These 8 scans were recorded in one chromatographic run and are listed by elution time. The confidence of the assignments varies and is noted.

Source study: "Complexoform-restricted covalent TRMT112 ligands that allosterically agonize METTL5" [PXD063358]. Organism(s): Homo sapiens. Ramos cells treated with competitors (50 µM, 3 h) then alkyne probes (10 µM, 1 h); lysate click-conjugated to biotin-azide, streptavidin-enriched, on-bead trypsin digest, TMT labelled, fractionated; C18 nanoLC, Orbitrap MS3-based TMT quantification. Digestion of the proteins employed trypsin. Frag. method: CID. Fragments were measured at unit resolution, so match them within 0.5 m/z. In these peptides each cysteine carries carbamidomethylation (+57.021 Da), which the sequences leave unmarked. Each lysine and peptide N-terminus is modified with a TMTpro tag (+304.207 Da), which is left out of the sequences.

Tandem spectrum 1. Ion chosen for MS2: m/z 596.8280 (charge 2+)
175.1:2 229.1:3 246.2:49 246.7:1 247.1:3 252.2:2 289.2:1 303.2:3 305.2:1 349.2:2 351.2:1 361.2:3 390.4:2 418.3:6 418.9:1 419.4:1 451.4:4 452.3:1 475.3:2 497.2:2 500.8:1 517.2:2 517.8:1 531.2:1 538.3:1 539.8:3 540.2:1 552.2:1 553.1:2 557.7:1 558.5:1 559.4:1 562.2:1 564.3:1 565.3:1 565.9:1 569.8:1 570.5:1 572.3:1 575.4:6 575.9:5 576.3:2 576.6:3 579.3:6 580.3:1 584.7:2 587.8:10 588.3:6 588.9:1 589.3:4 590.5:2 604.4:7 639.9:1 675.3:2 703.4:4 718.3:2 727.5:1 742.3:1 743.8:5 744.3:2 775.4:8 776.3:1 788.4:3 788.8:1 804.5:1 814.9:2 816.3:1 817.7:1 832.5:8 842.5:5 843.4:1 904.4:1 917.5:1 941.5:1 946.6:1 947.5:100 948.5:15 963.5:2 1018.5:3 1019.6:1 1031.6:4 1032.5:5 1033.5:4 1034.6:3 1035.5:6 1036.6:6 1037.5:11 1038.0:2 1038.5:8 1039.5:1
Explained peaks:
y1+	175.1
y2+	246.2
y3+	361.2
y7+	775.4
b1+	418.3
b2+	475.3
b3+	604.4
b4+	703.4
b5+	832.5
b6+	947.5
b7+	1018.5
y2-NH3+	229.1
p-H2O++	587.8
y7+ 13C	776.3
b6+ 13C	948.5
b7+ 13C	1019.6
Candidate sequences:
- LGEVEDAR	99%
Modifications: only the fixed ones
Calculated monoisotopic mass: 1191.6420 Da
Precursor error: -0.5 ppm
Explained intensity: 56%
Protein: Rhomboid domain-containing protein 2 (RHBDD2, Q6NTF9)
Location: 126-133
Observed mass: 1191.641 Da
Stretches of unproven order: none

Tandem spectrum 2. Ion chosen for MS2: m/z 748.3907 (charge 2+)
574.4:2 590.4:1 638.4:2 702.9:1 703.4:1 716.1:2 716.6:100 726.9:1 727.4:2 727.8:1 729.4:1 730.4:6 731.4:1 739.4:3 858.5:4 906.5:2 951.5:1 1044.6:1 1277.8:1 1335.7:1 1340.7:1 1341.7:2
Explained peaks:
y7+	858.5
b3+	638.4
b6+	951.5
Candidate sequences:
- M[+15.9949]ADEAILQER	90%
Modifications: oxidation on M1
Calculated monoisotopic mass: 1494.7673 Da
Precursor error: -0.3 ppm
Explained intensity: 5%
Protein: Nuclear receptor coactivator 5 (NCOA5, Q9HCD5)
Location: 316-325
Observed mass: 1494.767 Da
Stretches of unproven order: M1-D3, E4-I6, L7-R10

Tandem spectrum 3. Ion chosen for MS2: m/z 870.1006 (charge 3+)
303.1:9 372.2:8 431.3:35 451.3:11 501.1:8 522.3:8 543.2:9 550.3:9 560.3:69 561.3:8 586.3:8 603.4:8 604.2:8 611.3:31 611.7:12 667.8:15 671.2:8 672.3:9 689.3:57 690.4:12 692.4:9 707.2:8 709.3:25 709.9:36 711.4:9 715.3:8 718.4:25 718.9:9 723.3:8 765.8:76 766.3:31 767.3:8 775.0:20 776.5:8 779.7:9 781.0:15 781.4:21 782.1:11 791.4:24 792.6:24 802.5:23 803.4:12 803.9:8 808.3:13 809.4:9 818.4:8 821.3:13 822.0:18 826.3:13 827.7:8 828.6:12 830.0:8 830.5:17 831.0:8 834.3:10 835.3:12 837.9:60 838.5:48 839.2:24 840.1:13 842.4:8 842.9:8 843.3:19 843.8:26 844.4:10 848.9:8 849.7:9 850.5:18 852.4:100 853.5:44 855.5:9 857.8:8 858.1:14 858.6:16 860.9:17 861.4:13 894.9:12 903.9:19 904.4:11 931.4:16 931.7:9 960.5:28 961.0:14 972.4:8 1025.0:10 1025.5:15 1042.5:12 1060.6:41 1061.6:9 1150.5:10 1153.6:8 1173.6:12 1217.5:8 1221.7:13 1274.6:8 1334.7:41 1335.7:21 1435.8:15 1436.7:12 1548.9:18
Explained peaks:
y2+	303.1
y3+	431.3
y4+	560.3
y5+	689.3
y6+	802.5
y7+	931.4
y8+	1060.6
y9+	1173.6
y10+	1274.6
y14++	852.4
b5+	692.4
b6+	791.4
b9+	1150.5
b10+	1221.7
b10++	611.3
b11+	1334.7
b11++	667.8
b12+	1435.8
b12++	718.4
b13+	1548.9
b13++	775.0
b15++	903.9
b16++	960.5
b17++	1025.0
b19++	1153.6
b20++	1217.5
y4-NH3+	543.2
y5-H2O+	671.2
y5-NH3+	672.3
y8-H2O+	1042.5
b4-H2O+	603.4
b12-H2O++	709.3
b13-H2O++	765.8
b14-H2O++	830.5
b15-H2O++	894.9
y4+ 13C	561.3
y5+ 13C	690.4
y6+ 13C	803.4
y8+ 13C	1061.6
b11+ 13C	1335.7
b12+ 13C	1436.7
Candidate sequences:
- TASGAVDEDALTLEELEEQQR	99%
Modifications: only the fixed ones
Calculated monoisotopic mass: 2607.2836 Da
Precursor error: -1.4 ppm
Explained intensity: 52%
Protein: Zinc finger CCHC domain-containing protein 8 (ZCCHC8, Q6NZY4)
Location: 505-525
Observed mass: 2607.280 Da
Stretches of unproven order: T1-A5, E8-D9

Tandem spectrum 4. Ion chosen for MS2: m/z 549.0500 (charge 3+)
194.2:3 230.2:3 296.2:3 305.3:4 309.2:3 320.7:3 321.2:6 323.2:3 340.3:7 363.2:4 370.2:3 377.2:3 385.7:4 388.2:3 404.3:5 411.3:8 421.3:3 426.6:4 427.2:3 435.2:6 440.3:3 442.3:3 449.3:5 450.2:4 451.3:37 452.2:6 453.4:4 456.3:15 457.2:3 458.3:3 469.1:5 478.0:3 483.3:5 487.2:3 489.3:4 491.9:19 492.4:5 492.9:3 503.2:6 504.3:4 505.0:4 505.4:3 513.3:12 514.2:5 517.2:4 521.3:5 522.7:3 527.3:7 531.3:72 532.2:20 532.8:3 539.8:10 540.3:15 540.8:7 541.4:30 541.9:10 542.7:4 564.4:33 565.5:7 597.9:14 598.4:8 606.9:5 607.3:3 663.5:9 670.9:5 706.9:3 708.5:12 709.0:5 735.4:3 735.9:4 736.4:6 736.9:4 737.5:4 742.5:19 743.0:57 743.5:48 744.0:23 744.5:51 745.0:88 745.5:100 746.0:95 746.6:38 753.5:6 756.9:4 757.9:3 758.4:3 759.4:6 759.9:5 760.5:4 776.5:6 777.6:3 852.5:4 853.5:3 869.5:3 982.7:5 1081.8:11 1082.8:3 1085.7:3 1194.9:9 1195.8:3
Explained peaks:
y1+	451.3
y2+	564.4
y3+	663.5
y4+	776.5
y7+	1085.7
b1+	404.3
b5+	869.5
b6+	982.7
b6++	491.9
b7+	1081.8
b7++	541.4
b8+	1194.9
b8++	597.9
a4+	742.5
y1+ 13C	452.2
y2+ 13C	565.5
y4+ 13C	777.6
b7+ 13C	1082.8
b8+ 13C	1195.8
Candidate sequences:
- VRPLVLVIK	99%
Modifications: only the fixed ones
Calculated monoisotopic mass: 1644.1311 Da
Precursor error: -1.8 ppm
Explained intensity: 19%
Protein: Poly(A) RNA polymerase GLD2 (TENT2, Q6PIY7)
Location: 304-312
Observed mass: 1644.128 Da
Stretches of unproven order: P3-V5

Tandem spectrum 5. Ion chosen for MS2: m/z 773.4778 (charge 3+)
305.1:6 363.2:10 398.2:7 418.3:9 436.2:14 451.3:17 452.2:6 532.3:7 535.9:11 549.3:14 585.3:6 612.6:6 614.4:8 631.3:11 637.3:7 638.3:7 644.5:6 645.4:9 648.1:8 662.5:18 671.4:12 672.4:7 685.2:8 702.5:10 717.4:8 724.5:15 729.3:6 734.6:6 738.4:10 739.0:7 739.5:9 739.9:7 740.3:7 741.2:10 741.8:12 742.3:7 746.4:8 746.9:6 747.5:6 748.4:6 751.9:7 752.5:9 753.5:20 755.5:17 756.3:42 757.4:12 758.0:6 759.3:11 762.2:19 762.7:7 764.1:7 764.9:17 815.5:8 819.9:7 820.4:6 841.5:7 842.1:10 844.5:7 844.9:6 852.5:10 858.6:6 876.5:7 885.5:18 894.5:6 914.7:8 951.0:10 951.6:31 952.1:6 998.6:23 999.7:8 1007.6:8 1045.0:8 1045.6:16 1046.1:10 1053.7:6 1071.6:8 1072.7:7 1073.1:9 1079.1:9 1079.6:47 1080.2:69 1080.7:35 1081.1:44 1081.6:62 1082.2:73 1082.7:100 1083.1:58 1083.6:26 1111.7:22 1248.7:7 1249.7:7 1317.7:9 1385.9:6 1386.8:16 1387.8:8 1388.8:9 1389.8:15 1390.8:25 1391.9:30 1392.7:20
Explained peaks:
y1+	451.3
y2+	637.3
y3+	724.5
y4++	398.2
y5+	852.5
y6+	951.6
y9+	1248.7
y11++	752.5
y13++	844.5
y15++	951.0
b1+	418.3
b2+	532.3
b3+	631.3
b4+	702.5
b5+	815.5
b6+	914.7
b7++	535.9
b12++	762.7
b14++	841.5
b3-NH3+	614.4
b7-NH3+	1053.7
b12-H2O++	753.5
y1+ 13C	452.2
Candidate sequences:
- LNVAIVRPSIVGASWK	90%
Modifications: only the fixed ones
Calculated monoisotopic mass: 2317.4131 Da
Precursor error: -0.7 ppm
Explained intensity: 16%
Protein: Fatty acyl-CoA reductase 1 (FAR1, Q8WVX9)
Location: 222-237
Observed mass: 2317.412 Da
Stretches of unproven order: P8-I10

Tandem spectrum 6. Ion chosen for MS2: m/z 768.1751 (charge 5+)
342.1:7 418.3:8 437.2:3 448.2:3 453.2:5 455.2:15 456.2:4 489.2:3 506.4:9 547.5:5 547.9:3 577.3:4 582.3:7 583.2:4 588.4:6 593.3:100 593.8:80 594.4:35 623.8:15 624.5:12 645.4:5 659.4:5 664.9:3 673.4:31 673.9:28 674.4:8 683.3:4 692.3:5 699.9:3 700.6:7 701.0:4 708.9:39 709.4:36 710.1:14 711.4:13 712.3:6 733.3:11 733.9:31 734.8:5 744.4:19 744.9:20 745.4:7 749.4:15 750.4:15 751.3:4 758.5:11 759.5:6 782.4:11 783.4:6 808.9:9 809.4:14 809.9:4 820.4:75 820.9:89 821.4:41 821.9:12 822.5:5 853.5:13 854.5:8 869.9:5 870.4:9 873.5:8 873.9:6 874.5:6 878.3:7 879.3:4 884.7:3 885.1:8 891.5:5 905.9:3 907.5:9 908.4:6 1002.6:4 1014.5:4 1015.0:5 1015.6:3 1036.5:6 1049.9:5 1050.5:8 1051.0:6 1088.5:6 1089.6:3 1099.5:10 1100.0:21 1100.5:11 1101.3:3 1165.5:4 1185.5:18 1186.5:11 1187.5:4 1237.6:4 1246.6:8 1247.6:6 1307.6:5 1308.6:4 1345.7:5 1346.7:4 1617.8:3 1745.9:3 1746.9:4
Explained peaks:
y4+	448.2
y5+	577.3
y6+	692.3
y7+	749.4
y8+	878.3
y10+	1088.5
y11+	1185.5
y11++	593.3
y15++	820.9
y16++	870.4
b1+	418.3
b3+	588.4
b4+	645.4
b5+	758.5
b6+	873.5
b7+	1002.6
b9++	623.8
b10+	1345.7
b10++	673.4
b11++	708.9
b12++	744.4
b13++	808.9
b14+	1745.9
b17++	1014.5
b18++	1050.5
b19++	1100.0
b5+ 13C	759.5
y8+ 13C	879.3
y10+ 13C	1089.6
y11+ 13C	1186.5
b10+ 13C	1346.7
Candidate sequences:
- LGLGIDEDEVAAEEPNAAVPDEIPPLEGDEDASR	99%
Modifications: only the fixed ones
Calculated monoisotopic mass: 3835.8448 Da
Precursor error: -1.5 ppm
Explained intensity: 39%
Protein: Heat shock protein HSP 90-beta (HSP90AB1, P08238)
Location: 686-719
Observed mass: 3835.839 Da
Stretches of unproven order: G2-L3, D8-E9, P15-A17, P20-I23, P25-L26, D31-R34

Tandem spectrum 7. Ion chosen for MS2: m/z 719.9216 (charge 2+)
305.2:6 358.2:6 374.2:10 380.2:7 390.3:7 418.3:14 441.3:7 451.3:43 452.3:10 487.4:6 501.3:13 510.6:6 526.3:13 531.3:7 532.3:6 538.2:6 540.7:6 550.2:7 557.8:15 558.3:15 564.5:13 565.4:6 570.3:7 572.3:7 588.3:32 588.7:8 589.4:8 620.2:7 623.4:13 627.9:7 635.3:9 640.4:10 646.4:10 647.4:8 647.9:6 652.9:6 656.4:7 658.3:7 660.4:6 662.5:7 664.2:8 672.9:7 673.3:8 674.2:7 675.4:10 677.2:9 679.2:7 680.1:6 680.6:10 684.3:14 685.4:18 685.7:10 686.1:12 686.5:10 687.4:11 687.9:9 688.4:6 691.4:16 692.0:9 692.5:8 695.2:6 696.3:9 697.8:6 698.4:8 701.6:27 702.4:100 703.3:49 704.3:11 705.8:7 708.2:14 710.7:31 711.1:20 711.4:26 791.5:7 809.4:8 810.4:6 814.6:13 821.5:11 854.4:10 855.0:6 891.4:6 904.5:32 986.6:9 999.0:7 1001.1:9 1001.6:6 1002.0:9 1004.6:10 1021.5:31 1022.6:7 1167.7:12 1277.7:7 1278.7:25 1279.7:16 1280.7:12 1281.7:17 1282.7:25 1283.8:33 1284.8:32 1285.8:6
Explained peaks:
y5+	635.3
y6+	821.5
y8+	1021.5
b1+	418.3
b5+	891.4
b6+	1004.6
b7+	1167.7
y4-NH3+	531.3
b2-H2O+	487.4
b6-H2O+	986.6
a1+	390.3
p-H2O++	710.7
y8+ 13C	1022.6
Candidate sequences:
- ISLWSLYPR	90%
Modifications: only the fixed ones
Calculated monoisotopic mass: 1437.8305 Da
Precursor error: -1.3 ppm
Explained intensity: 13%
Protein: Guanine nucleotide-binding protein subunit beta-like protein 1 (GNB1L, Q9BYB4)
Location: 318-326
Observed mass: 1437.829 Da
Stretches of unproven order: S2-L3, P8-R9

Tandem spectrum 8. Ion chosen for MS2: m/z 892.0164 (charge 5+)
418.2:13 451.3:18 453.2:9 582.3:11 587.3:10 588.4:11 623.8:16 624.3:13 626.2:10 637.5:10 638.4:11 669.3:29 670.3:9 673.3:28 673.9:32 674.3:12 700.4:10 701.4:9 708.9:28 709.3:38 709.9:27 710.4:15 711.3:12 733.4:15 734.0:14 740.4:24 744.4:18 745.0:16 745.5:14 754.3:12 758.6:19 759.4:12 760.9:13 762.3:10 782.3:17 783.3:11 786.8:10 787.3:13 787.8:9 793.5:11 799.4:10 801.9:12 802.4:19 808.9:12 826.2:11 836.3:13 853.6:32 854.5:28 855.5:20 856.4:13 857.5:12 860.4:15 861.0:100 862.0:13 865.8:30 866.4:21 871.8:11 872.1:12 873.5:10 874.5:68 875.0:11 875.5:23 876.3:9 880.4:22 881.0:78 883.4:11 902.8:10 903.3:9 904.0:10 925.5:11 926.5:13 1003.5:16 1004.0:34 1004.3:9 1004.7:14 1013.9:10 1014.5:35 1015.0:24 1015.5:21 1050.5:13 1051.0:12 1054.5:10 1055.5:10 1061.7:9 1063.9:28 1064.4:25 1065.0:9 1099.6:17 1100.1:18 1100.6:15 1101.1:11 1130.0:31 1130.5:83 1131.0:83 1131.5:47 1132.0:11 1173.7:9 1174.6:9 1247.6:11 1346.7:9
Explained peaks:
y5+	638.4
y20++	1130.5
b1+	418.2
b3+	588.4
b5+	758.6
b6+	873.5
b19++ or b8-H2O+	1099.6
b5+ 13C	759.4
Candidate sequences:
- LGLGIDEDEVAAEEPNAAVPDEIPPLEGDEDASRM[+15.9949]EEVD	60%
- anything else	40%
Observed mass: 4455.046 Da